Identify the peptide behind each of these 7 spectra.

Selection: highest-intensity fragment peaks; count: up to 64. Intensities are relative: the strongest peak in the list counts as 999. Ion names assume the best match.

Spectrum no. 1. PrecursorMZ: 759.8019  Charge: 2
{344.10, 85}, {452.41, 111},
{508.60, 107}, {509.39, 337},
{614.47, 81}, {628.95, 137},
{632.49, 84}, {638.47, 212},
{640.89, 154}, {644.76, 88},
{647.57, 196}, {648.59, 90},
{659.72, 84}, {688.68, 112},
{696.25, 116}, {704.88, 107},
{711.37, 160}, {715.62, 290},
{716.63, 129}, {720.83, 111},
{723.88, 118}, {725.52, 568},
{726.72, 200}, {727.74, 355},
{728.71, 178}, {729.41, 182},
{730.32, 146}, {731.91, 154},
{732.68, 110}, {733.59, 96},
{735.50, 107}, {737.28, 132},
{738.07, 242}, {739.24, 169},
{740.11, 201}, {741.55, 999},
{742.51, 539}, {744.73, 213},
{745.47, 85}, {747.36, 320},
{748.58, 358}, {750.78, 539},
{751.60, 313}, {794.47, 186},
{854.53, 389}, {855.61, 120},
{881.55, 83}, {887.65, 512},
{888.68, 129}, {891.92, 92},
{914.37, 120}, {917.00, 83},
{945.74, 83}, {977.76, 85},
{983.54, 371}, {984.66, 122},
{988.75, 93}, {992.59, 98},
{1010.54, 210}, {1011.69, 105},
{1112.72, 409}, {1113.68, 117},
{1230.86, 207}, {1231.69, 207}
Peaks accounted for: y4+ 452.41, y5+ 509.39, y6+ 638.47, b8+ 881.55, b9+ 1010.54, b9-H2O+ 992.59, prec-H2O++ 750.78, b9+ isotope 1011.69
Candidate: YGGDEEETEGYGGR
Reliability: good, 90%
Monoisotopic mass: 1517.5906 Da
Error: -0.9 ppm
Observed mass: 1517.589 Da

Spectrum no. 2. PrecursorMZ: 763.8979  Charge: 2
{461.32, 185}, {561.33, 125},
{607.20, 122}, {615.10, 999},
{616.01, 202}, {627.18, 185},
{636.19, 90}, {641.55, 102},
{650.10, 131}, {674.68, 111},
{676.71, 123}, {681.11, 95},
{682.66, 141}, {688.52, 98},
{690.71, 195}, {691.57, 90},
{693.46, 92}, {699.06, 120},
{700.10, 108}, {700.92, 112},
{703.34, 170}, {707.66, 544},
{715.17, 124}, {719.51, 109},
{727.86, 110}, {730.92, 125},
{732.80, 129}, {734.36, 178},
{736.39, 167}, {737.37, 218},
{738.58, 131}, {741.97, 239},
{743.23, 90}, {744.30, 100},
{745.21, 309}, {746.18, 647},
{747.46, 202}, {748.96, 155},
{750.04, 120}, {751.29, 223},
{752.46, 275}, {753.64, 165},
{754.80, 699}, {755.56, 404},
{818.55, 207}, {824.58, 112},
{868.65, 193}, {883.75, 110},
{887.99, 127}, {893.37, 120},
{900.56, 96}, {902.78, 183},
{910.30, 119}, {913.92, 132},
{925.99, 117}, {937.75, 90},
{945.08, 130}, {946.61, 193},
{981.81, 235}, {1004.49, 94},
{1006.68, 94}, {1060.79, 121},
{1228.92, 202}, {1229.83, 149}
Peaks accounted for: y4+ 461.32, y6+ 703.34, y7+ 818.55, y8+ 946.61, y12++ 707.66, b7+ 824.58, prec-H2O++ 754.80
Candidate: LPQELQDEISQAR
Reliability: good, 90%
Monoisotopic mass: 1525.7736 Da
Error: +5.0 ppm
Observed mass: 1525.781 Da

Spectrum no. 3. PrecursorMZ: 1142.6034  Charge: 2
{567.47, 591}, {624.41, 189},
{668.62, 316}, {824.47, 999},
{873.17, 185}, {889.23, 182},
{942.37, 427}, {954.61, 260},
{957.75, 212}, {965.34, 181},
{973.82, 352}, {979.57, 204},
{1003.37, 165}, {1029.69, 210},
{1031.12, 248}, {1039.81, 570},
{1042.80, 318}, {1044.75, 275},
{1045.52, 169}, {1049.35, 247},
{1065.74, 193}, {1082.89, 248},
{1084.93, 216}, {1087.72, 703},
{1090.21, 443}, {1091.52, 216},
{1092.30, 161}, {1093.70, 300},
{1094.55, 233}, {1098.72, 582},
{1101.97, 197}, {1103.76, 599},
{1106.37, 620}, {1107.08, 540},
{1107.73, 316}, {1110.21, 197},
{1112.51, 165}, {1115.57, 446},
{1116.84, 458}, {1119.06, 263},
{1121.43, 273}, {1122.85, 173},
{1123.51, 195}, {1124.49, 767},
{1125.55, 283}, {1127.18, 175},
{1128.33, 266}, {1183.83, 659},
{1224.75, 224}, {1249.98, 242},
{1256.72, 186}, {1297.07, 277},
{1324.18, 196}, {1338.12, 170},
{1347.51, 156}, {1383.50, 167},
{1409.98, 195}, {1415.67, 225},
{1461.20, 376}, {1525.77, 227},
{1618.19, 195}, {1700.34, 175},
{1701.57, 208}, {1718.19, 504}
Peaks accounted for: y5+ 567.47, y6+ 668.62, y8+ 824.47, y11+ 1082.89, y12+ 1183.83, y13+ 1297.07, y14+ 1409.98, y20++ 1029.69, b10+ 1101.97, b17+ 1718.19, y11-NH3+ 1065.74, b10-NH3+ 1084.93
Candidate: LIQDYGGQLLTGNSGVTPPTPR
Reliability: good, 90%
Monoisotopic mass: 2283.1859 Da
Error: +2.8 ppm
Observed mass: 2283.192 Da

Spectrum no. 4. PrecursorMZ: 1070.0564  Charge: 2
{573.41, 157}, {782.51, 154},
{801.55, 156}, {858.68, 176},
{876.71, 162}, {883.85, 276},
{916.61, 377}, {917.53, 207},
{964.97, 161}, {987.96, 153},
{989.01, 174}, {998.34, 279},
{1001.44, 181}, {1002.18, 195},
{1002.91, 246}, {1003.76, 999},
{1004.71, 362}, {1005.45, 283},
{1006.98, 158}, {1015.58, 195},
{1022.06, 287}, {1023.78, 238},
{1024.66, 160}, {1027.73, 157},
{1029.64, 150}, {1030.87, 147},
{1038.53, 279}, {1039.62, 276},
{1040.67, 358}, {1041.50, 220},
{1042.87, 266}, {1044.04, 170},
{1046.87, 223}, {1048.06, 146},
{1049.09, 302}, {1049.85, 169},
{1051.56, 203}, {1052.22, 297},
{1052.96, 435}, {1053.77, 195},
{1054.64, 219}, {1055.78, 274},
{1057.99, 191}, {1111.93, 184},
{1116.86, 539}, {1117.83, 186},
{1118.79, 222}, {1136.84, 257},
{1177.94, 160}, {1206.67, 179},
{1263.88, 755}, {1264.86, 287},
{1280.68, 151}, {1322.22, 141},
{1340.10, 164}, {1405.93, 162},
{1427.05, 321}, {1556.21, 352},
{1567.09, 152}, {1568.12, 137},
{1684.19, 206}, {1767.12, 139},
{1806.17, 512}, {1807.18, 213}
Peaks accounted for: y7+ 801.55, y8+ 916.61, y9+ 1003.76, y10+ 1116.86, y11+ 1263.88, y12+ 1427.05, y13+ 1556.21, y14+ 1684.19, b8+ 876.71, b9+ 1023.78, b10+ 1136.84, b14+ 1567.09, b16+ 1767.12, b8-H2O+ 858.68, b10-H2O+ 1118.79, y8+ isotope 917.53, y9+ isotope 1004.71, b9+ isotope 1024.66, y10+ isotope 1117.83, y11+ isotope 1264.86, b14+ isotope 1568.12
Candidate: ATGIIQEYFLSDDIAEVVR
Reliability: firm, 99%
Monoisotopic mass: 2138.0895 Da
Error: +4.1 ppm
Observed mass: 2138.098 Da

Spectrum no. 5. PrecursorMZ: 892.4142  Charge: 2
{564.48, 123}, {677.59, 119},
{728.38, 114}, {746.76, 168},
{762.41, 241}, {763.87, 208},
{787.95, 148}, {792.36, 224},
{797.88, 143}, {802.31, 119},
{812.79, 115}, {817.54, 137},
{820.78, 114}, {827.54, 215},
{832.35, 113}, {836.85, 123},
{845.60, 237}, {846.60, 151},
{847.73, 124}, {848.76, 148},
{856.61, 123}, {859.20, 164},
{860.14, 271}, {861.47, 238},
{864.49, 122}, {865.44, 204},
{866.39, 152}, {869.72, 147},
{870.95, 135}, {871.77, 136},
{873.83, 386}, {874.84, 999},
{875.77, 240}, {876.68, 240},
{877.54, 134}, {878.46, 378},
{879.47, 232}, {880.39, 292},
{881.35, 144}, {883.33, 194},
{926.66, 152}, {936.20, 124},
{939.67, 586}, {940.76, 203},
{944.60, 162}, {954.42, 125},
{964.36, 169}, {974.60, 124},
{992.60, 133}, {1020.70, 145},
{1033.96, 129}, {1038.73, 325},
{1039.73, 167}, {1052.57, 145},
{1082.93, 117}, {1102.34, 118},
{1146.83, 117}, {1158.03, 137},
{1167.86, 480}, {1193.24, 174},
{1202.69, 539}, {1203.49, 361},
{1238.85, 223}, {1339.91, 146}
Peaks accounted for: y4+ 564.48, y5+ 677.59, y7+ 939.67, y8+ 1038.73, y9+ 1167.86, y10+ 1238.85, y11+ 1339.91, b7+ 845.60, b8+ 992.60, b6-H2O+ 728.38, b7-H2O+ 827.54, b8-H2O+ 974.60, b10-H2O+ 1202.69, b7+ isotope 846.60, y7+ isotope 940.76, y8+ isotope 1039.73, b10-H2O+ isotope 1203.49
Candidate: EEWTAEVFDLELM[+15.9949]R
Reliability: firm, 99%
Monoisotopic mass: 1782.8135 Da
Error: +0.2 ppm
Observed mass: 1782.814 Da

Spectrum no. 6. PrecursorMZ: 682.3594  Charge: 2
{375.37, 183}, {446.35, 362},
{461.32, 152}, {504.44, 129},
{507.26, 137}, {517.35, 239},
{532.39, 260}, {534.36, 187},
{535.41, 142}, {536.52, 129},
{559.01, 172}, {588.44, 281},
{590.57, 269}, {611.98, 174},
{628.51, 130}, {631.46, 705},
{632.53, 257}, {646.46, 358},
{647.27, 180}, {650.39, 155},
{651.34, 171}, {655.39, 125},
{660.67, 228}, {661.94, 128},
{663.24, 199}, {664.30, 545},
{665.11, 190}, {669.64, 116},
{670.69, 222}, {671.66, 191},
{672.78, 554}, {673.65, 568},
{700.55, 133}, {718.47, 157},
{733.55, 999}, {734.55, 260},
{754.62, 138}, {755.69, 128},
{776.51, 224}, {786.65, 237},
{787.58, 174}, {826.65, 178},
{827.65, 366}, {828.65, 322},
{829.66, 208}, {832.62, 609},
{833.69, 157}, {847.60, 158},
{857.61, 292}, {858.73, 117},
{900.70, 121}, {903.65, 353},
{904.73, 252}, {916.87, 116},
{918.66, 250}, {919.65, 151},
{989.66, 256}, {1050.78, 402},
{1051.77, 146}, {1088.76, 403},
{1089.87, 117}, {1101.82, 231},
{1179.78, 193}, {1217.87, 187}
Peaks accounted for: y3+ 375.37, y4+ 446.35, y6+ 646.46, y7+ 733.55, y8+ 832.62, y9+ 903.65, y10+ 1050.78, y11+ 1179.78, y11++ 590.57, b4+ 461.32, b5+ 532.39, b6+ 631.46, b7+ 718.47, b8+ 847.60, b9+ 918.66, b10+ 989.66, b11+ 1088.76, b12+ 1217.87, y6-H2O+ 628.51, b7-H2O+ 700.55, b9-H2O+ 900.70, a5+ 504.44, prec-H2O++ 673.65, b6+ isotope 632.53, y6+ isotope 647.27, y7+ isotope 734.55, y8+ isotope 833.69, y9+ isotope 904.73, b9+ isotope 919.65, y10+ isotope 1051.77, b11+ isotope 1089.87
Candidate: ALEFAVSEAAVEK
Reliability: firm, 99%
Monoisotopic mass: 1362.7031 Da
Error: +0.8 ppm
Observed mass: 1362.704 Da

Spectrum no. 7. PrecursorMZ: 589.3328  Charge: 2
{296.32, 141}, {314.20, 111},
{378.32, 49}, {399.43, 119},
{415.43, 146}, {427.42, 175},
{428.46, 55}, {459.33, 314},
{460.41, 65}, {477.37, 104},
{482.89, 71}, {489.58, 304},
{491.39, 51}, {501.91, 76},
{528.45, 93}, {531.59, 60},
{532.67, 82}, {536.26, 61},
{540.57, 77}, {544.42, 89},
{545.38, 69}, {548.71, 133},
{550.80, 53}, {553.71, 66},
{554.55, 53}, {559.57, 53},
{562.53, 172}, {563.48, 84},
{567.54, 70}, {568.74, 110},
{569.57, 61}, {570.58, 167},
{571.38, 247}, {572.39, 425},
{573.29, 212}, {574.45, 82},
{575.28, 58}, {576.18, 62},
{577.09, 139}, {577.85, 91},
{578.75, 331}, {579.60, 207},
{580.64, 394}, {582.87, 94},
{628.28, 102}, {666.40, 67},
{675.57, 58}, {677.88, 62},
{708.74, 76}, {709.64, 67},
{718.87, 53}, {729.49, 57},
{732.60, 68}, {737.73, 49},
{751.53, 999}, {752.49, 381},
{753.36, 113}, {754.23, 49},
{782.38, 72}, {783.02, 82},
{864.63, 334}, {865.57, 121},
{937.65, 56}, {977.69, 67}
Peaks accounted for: y5+ 491.39, y7+ 751.53, y8+ 864.63, y9+ 977.69, y9++ 489.58, b3+ 314.20, b4+ 427.42, y6-NH3+ 571.38, b3-H2O+ 296.32, b5-H2O+ 572.39, a4+ 399.43, prec-H2O++ 580.64, b4+ isotope 428.46, b5-H2O+ isotope 573.29, y7+ isotope 752.49, y8+ isotope 865.57
Candidate: LSILYPASTGR
Reliability: firm, 98%
Monoisotopic mass: 1176.6503 Da
Error: +0.7 ppm
Observed mass: 1176.651 Da

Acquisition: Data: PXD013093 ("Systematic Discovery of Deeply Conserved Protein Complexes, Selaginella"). The sample material stems from Selaginella moellendorffii. The digest was prepared with trypsin. Which instrument? Orbitrap Fusion Lumos. Fragment tolerance: 0.5 m/z.